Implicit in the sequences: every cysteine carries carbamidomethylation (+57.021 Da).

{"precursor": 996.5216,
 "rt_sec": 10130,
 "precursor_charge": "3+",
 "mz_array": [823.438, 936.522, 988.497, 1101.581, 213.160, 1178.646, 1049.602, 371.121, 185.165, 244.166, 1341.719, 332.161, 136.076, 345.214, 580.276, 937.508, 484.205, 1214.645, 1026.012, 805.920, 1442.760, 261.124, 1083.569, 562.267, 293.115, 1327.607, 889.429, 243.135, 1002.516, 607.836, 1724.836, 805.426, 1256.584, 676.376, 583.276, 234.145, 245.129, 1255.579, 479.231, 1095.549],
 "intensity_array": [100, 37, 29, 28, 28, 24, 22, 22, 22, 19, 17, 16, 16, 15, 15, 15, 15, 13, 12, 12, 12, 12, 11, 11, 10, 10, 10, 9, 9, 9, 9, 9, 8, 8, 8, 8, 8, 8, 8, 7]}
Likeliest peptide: VILGSSTSDQIIETTTYELLPYAFTPK - probable
Mods: none | Precursor error: +0.1 ppm | Share of listed intensity explained: 69% | Bond coverage: 11 of 26 | Source protein: Cytidine deaminase (cdd-1, Q22922) | Location: 110-136 | Taxon: Caenorhabditis elegans | Measured neutral mass: 2986.543 Da
Peak assignments: [(136.076, "immonium Y"), (185.165, "a2"), (213.160, "b2"), (243.135, "internal-IE"), (244.166, "y2"), (261.124, "internal-PY"), (293.115, "internal-YE"), (332.161, "internal-PYA"), (345.214, "y3"), (479.231, "internal-PYAF"), (580.276, "internal-PYAFT"), (805.426, "y7-H2O"), (823.438, "y7"), (936.522, "y8"), (988.497, "b10"), (1049.602, "y9"), (1083.569, "b11-H2O"), (1101.581, "b11"), (1178.646, "y10"), (1341.719, "y11"), (1442.760, "y12")]

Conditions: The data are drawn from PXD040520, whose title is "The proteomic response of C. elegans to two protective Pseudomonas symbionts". The sample material stems from Caenorhabditis elegans. Experimental condition: material: whole body; genotype: wild type; treatment: Pseudomonas lurida MYb11; time: 12 h post L4 (young adult); medium: peptone-free medium plates. The peptides come from proteins digested with trypsin. The peptide ions were fragmented by HCD; the mass spectrometer was Orbitrap Fusion Lumos.